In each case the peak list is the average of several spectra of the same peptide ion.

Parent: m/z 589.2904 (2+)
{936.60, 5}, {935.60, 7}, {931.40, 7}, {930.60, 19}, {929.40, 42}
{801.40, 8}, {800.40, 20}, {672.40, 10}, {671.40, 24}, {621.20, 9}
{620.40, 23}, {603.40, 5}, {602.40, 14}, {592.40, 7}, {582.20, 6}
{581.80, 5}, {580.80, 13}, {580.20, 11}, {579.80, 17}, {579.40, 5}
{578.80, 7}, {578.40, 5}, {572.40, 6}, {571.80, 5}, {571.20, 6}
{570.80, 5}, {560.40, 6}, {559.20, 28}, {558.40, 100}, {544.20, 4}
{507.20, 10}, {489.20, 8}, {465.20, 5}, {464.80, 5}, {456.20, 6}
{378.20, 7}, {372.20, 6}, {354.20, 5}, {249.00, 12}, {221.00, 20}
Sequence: TFEELPENAK - 90%
Modified residues: none
Elemental formula: C52H80N12O19
Source protein: Adenylosuccinate synthetase isozyme 2 (adss2, Q568F6)
Order taken from the database: T1-F2, P6-K10
Fragment ions: 558.40 [y5], 929.40 [y8], 671.40 [y6], 620.40 [b5], 800.40 [y7], 221.00 [a2], 930.60 [y8 13C], 602.40 [b5-H2O], 249.00 [b2], 580.20 [prec-H2O 2+], 672.40 [y6 13C], 507.20 [b4], 489.20 [b4-H2O], 801.40 [y7 13C], 378.20 [b3], 592.40 [a5], 603.40 [b5-H2O 13C], 465.20 [y8 2+]

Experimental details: Sample origin: Danio rerio. Fragmentation: CID. MS2 resolution: low (0.5 m/z tolerance).